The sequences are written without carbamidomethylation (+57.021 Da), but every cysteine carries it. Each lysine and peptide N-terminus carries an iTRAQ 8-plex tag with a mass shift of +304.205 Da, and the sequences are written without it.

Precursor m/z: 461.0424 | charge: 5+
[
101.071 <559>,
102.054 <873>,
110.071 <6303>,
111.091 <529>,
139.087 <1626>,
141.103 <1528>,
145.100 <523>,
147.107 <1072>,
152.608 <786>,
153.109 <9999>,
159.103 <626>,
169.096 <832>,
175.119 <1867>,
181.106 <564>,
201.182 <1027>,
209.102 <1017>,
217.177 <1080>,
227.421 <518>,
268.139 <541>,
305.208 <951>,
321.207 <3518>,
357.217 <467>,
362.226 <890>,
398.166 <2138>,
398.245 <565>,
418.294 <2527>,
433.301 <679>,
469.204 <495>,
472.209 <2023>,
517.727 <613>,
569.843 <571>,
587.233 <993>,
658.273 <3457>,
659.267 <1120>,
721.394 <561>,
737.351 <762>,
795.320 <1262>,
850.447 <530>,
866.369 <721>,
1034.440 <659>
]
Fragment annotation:
175.119: y1
472.209: y3
587.233: y4
658.273: y5
795.320: y6
398.166: y6++
866.369: y7
469.204: y8++
1034.440: y9
517.727: y9++
418.294: b1
569.843: b7++
141.103: internal PA-CO
169.096: internal PA
181.106: internal AH-CO
209.102: internal AH
101.071: immonium Q
102.054: immonium E
110.071: immonium H
305.208: cleaved tag
Possible identities:
- LLQRPPEEPAAHADCHR (99%)
Modifications: only the fixed ones | Error: +0.2 ppm | Explained intensity: 52% | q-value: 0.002 | Residues the ladder does not order: L2-E7, C15-H16

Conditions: organism=Capra hircus. The protease here was trypsin. Mass spectrometer: Q Exactive HF.